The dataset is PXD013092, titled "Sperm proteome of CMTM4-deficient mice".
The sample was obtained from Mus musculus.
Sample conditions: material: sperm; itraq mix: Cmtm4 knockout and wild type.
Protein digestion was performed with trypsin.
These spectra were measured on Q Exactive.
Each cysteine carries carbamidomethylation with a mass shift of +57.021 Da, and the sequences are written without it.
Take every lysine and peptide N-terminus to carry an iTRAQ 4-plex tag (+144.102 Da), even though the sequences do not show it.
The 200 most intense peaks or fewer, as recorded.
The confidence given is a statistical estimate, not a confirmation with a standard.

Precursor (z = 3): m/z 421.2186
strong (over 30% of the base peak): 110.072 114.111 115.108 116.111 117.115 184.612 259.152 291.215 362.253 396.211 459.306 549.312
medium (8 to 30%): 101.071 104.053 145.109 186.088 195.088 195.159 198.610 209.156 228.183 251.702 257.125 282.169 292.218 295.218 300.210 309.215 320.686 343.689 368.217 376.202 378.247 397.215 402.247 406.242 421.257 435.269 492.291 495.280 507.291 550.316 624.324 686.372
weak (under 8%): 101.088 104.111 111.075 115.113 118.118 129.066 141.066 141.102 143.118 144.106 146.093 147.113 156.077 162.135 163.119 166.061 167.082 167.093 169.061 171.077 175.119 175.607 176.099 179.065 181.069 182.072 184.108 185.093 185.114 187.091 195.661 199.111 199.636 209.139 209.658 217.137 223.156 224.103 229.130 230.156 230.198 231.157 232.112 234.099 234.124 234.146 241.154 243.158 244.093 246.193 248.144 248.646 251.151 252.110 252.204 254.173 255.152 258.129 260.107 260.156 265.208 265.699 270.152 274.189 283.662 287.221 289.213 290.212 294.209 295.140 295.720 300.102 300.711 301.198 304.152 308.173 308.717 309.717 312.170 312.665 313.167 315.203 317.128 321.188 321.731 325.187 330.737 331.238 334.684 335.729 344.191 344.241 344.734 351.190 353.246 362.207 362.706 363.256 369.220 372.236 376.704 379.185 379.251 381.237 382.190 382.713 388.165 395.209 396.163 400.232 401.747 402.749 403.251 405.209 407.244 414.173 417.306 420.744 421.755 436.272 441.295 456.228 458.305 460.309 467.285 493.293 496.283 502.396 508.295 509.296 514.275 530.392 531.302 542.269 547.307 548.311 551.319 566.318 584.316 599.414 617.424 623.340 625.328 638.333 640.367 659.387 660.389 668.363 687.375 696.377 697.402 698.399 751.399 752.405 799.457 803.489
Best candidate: HVQDMTDK (99%)
Molecular formula: C47[13C]6H88N14[15N]2O17S
Share of listed intensity explained: 38%
Backbone bonds with an ion: 7 of 7
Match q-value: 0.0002
Protein: Fibrous sheath CABYR-binding protein (Fscb, A1EGX6)
Measured neutral mass: 1260.634 Da
Residues whose order the peaks leave open: none
Annotation: 291.215 is y1 | 406.242 is y2 | 507.291 is y3 | 638.333 is y4 | 282.169 is b1 | 381.237 is b2 | 509.296 is b3 | 255.152 is b3 2+ | 624.324 is b4 | 312.665 is b4 2+ | 274.189 is y1-NH3 | 304.152 is b4-NH3 2+ | 254.173 is a1 | 353.246 is a2 | 101.071 is Q immonium | 104.053 is M immonium | 110.072 is H immonium | 145.109 is tag ion | 114.111 is reporter ion | 115.108 is reporter ion | 115.113 is reporter ion | 116.111 is reporter ion | 117.115 is reporter ion | 111.075 is H immonium isotope | 118.118 is reporter ion isotope | 292.218 is y1 isotope | 313.167 is b4 2+ isotope | 407.244 is y2 isotope | 508.295 is y3 isotope | 625.328 is b4 isotope